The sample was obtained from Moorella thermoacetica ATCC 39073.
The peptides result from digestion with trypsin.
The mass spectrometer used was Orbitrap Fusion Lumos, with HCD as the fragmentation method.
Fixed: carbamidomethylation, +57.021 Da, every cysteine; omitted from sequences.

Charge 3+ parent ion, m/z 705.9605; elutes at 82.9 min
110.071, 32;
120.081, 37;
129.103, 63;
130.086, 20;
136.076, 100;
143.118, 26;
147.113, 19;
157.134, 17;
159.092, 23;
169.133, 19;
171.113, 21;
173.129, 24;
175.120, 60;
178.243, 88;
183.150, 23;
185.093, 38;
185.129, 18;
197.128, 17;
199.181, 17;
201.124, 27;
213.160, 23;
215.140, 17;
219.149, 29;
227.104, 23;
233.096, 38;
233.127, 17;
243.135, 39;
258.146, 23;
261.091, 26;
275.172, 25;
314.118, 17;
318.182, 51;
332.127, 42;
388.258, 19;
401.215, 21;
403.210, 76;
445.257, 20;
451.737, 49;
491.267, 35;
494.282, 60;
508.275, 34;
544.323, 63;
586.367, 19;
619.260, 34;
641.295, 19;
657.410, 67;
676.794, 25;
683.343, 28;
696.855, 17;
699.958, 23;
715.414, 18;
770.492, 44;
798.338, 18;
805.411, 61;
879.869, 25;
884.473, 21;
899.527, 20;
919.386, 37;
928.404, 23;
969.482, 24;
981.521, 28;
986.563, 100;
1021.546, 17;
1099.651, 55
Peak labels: immonium Y = 136.08, y1 = 175.12, a2 = 233.10, b2 = 261.09, y5 = 586.37, precursor-H2O 3+ = 699.96, y6 = 715.41, y14 2+ = 798.34, y15 2+ = 879.87, y16-H2O 2+ = 919.39, y16 2+ = 928.40
Match: EMPYGADGYYSEEALINR with a calcium ion in place of two protons (+37.947 Da); the site is not settled 0.40 / none of these 0.60
Measured neutral mass: 2114.860 Da